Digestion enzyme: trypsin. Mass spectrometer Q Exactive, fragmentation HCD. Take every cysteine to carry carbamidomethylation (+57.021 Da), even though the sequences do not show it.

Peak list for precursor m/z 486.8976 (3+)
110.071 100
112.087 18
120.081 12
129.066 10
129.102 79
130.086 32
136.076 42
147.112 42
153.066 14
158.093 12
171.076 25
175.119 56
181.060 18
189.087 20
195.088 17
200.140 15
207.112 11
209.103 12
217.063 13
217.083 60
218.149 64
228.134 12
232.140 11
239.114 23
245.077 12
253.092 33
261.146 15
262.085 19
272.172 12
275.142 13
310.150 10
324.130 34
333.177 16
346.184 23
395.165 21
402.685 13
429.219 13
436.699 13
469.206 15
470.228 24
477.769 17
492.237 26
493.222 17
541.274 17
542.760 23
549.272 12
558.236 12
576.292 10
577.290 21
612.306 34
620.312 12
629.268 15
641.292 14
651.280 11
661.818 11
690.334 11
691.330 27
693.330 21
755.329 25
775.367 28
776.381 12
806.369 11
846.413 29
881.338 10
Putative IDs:
1) M[Oxidation]NITHAYAAHDAK, 99%
Mods: oxidation on M1
Theoretical neutral mass: 1457.6721 Da
Backbone bonds with an ion: 11 of 12
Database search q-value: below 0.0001
Labelled peaks:
  147.112 y1
  218.149 y2
  333.177 y3
  470.228 y4
  541.274 y5
  612.306 y6
  775.367 y7
  846.413 y8
  492.237 y9^2+
  542.760 y10^2+
  262.085 b2
  129.102 y1-H2O
  130.086 y1-NH3
  200.140 y2-H2O
  549.272 b5-CH4SO
  620.312 b6-CH4SO
  310.150 THA internal
  324.130 AHD internal
  395.165 AAHD internal
  110.071 immonium H
  136.076 immonium Y